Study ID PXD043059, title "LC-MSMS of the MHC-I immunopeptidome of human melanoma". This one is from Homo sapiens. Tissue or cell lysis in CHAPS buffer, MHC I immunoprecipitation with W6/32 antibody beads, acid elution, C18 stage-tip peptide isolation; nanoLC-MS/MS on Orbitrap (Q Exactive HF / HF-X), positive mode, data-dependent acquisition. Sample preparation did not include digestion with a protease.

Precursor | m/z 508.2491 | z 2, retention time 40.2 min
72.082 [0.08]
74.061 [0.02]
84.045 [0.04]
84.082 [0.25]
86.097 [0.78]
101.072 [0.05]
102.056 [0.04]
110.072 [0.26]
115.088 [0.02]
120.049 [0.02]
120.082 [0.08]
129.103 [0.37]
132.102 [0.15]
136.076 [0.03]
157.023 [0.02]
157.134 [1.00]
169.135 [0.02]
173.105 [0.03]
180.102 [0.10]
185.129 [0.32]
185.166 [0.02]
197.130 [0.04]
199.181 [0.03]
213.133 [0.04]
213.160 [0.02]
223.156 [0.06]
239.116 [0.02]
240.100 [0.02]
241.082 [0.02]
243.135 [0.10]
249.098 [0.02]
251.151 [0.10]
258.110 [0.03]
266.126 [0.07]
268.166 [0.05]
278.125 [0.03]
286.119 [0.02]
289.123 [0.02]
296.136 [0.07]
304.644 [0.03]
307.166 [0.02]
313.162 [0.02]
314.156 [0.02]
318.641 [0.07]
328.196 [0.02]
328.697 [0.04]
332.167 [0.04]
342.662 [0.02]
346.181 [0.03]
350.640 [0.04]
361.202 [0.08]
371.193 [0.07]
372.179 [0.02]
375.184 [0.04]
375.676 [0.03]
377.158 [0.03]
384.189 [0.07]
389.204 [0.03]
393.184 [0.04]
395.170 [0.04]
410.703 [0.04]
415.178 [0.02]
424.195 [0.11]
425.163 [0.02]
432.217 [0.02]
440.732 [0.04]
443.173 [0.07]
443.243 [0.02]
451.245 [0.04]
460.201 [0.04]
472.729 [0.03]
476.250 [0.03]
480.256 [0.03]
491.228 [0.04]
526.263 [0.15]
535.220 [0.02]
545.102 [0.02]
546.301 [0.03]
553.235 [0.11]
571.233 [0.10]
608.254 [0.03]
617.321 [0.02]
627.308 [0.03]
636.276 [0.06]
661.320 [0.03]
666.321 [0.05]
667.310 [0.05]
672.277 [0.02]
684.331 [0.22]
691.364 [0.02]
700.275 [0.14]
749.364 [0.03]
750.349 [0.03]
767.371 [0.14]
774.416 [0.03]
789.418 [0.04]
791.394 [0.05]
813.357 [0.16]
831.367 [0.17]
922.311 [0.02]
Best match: ALM(+15.99)GTHQEL
Assignment confidence: near certain
Formula: C42H70N12O15S; Calculated monoisotopic mass: 1014.4804 Da; Share of listed intensity explained: 60%; Bonds covered: 7 of 8; Precursor neutral mass: 1014.484 Da; Residues the ladder does not order: Q7-E8
Assigned peaks: imm(T) (74.061), imm(E-H2O) (84.045), imm(L/I) (86.097), imm(Q) (101.072), imm(E) (102.056), imm(H) (110.072), y1 (132.102), a2 (157.134), b2 (185.129), int TH (239.116), int QE-H2O (240.100), y2-H2O (243.135), int QE (258.110), int HQ (266.126), b3-CH4SO (268.166), int GTH-H2O (278.125), int GTH (296.136), b6^2+ (314.156), b3 (332.167), y3-H2O (371.193), y3-NH3 (372.179), int HQE-H2O (377.158), y3 (389.204), int HQE (395.170), int GTHQ (424.195), y8-CH4SO^2+ (440.732), int M(+15.99)GTH (443.173), y8^2+ (472.729), prec-CH4SO^2+ (476.250), y4 (526.263), y5 (627.308), y6-H2O (666.321), y6-NH3 (667.310), y6 (684.331), y7-CH4SO (767.371), y7-H2O (813.357), y7 (831.367)